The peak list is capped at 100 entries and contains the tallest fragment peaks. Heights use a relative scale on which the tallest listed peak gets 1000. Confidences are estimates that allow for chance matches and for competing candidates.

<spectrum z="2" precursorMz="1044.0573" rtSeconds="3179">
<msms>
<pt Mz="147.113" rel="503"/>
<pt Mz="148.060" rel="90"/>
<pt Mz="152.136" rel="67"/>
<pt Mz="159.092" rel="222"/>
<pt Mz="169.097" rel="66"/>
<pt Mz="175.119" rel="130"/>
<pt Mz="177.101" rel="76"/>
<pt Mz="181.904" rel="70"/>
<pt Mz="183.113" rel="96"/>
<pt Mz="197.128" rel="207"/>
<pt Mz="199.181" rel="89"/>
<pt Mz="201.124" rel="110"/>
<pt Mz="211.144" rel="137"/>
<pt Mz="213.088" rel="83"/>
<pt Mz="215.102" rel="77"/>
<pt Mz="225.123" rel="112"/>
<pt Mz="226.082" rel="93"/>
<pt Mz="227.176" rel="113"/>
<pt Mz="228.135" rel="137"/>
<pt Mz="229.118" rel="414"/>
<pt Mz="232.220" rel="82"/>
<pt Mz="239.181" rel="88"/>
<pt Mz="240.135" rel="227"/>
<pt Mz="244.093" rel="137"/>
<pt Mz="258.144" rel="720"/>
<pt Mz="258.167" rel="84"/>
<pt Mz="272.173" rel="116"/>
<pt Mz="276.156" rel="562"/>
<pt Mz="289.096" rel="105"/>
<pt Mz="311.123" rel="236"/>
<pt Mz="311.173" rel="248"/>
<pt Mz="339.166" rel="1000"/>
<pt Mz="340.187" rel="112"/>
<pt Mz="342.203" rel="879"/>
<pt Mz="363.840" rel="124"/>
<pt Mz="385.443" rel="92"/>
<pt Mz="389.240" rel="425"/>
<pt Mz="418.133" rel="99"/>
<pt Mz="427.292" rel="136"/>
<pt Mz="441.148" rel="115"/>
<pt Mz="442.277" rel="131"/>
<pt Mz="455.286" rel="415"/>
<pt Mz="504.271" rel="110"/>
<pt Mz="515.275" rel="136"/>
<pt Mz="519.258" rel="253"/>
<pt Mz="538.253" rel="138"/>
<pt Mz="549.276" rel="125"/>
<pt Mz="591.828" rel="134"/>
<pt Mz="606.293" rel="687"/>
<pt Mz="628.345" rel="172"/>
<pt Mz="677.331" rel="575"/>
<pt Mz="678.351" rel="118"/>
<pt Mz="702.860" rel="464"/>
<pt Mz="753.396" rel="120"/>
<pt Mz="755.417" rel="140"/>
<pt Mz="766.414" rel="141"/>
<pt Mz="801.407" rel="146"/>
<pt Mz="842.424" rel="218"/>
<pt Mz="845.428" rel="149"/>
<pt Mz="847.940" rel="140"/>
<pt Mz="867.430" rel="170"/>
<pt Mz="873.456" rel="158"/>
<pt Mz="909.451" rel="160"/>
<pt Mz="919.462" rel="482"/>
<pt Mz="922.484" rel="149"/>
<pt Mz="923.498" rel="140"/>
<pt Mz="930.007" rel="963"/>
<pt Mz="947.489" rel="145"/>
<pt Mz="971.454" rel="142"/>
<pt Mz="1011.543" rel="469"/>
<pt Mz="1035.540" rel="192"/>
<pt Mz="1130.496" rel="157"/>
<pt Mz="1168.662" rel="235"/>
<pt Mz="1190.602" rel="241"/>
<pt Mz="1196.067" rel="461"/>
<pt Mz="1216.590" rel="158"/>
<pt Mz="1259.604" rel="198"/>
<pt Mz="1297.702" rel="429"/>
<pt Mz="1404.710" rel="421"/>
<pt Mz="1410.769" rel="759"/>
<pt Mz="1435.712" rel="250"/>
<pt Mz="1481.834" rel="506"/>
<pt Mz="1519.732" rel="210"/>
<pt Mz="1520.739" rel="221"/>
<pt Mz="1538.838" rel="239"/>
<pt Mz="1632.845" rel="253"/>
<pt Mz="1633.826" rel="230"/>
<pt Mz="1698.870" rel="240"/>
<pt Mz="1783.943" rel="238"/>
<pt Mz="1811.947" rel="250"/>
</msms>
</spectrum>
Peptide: IDILLDTIRDEIAGC[Carbamidomethyl]IEK, probability 99%
PTMs: carbamidomethylation on C15
Molecular formula: C90H155N23O31S
Calculated mass: 2086.0980 Da
Precursor error: +1.0 ppm
Protein: 26S proteasome non-ATPase regulatory subunit 8 (PSMD8, P48556)
Residues: 260-277
Neutral mass: 2086.100 Da
Fragment assignments:
y1 147.113
y2 276.156
y3 389.240
y4 549.276
y5 606.293
y6 677.331
y8 919.462
y10 1190.602
y12 1404.710
y12²⁺ 702.860
y13 1519.732
y14 1632.845
y15²⁺ 873.456
y16²⁺ 930.007
b2 229.118
b3 342.203
b4 455.286
b10 1168.662
b11 1297.702
b12 1410.769
b13 1481.834
b14 1538.838
b15 1698.870
b16 1811.947
y2-H2O 258.144
a2 201.124
a4 427.292
precursor-NH3²⁺ 1035.540
int(IL-CO) 199.181
int(IL) 227.176
int(AGC[Carbamidomethyl]) 289.096
y13 M+1 1520.739

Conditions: Organism(s): Homo sapiens. The sample: run type: fraction series; strain: Hep3B; material: cells; health: hepatocellular carcinoma; method: Q Exactive, data-dependent LC-MS/MS; fraction: fraction 13. These are HCD spectra.